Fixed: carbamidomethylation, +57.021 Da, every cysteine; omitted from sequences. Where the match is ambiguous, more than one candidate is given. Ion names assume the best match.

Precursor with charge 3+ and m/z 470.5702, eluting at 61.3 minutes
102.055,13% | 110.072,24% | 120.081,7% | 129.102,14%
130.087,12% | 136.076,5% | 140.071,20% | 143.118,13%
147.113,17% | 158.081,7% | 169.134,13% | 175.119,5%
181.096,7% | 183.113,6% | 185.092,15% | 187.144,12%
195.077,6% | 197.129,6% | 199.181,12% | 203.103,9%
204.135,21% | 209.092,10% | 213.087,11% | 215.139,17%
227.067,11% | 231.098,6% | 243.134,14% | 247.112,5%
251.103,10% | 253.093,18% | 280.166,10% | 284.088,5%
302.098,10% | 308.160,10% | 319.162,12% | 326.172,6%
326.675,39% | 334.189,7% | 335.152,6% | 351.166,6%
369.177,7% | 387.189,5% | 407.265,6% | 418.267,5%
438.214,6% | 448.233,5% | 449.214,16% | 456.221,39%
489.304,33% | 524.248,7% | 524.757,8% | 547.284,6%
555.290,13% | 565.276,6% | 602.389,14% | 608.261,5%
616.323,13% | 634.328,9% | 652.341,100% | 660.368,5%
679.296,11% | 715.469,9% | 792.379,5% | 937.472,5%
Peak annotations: 652.341 [y6]; 326.675 [y6^2]; 456.221 [y4]; 110.072 [imm(H)]; 204.135 [y2]; 253.093 [internal-HD]; 147.113 [y1]; 215.139 [internal-TL]; 449.214 [internal-PVHD]; 243.134 [internal-LE]; 129.102 [y1-18]; 102.055 [a1]; 555.290 [y5]; 169.134 [internal-PV-28]; 319.162 [y3]; 130.087 [y1-17]; 187.144 [internal-TL-28]; 213.087 [b2-18]; 302.098 [internal-EDG]; 634.328 [y6-18]; 203.103 [a2]; 524.757 [y10-18^2]; 334.189 [internal-PVH]; 438.214 [y4-18]; 231.098 [b2]; 197.129 [internal-PV]; 326.172 [b3-18]; 284.088 [internal-EDG-18]; 937.472 [y9]
Peptide candidates: {"ETLEDGLPVHDGK": 0.99}
Calculated mass: 1408.6834 Da
Error: +3.8 ppm
Share of listed intensity explained: 61%
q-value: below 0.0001
From protein: Heme oxygenase 2 (Hmox2, O70252)
Location: 246-258
Species: Mus musculus

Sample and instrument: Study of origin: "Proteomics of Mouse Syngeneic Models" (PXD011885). Taxonomy: Mus musculus. Sample conditions: strain: LLCsr; tumor type: lung cancer; extract: membrane-enriched fraction. Proteins were proteolysed with trypsin. Acquisition details: instrument Q Exactive, fragmentation HCD.